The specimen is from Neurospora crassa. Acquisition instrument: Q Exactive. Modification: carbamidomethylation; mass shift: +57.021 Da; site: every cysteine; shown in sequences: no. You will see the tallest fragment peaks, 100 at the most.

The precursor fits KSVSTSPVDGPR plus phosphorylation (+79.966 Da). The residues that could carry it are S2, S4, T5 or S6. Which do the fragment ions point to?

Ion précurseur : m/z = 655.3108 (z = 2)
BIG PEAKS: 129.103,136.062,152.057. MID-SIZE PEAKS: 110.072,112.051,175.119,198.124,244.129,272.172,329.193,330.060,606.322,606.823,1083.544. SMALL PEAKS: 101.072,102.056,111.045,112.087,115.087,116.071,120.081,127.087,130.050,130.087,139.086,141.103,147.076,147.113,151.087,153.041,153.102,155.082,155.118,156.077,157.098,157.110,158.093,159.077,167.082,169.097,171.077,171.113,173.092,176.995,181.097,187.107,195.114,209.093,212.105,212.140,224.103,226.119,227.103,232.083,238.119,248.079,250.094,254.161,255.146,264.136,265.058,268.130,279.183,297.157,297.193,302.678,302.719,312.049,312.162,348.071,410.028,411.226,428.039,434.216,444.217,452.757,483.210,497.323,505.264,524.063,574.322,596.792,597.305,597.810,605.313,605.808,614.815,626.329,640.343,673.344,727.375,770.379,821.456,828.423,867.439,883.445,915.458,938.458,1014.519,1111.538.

y9+ at 915.458 and y10+ at 1014.519 can be matched with the modification on S2, but not with it on S4. Localization to S2 is in line with y8+ at 828.423, y9+ at 915.458 and y10+ at 1014.519; localization to T5 is not. S2, not S6, is consistent with y7+ at 727.375, y9+ at 915.458 and y10+ at 1014.519. S2 bears the modification, and the peptide is KS(ph)VSTSPVDGPR.

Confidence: 99%
Marked peaks: y1+ at 175.119; y2+ at 272.172; y3+ at 329.193; y4+ at 444.217; y6+ at 640.343; y7+ at 727.375; y8+ at 828.423; y9+ at 915.458; y10+ at 1014.519; y1-H2O+ at 157.110; y1-NH3+ at 158.093; y2-H2O+ at 254.161; y2-NH3+ at 255.146; y3-NH3+ at 312.162; y11-H3PO4+ at 1083.544; b2-H3PO4+ at 198.124; b3-H3PO4+ at 297.193; b9-H3PO4+ at 883.445; parent-H3PO4++ at 606.322; imm(R-NH3) at 112.087; parent-H3PO4++ M+1 at 606.823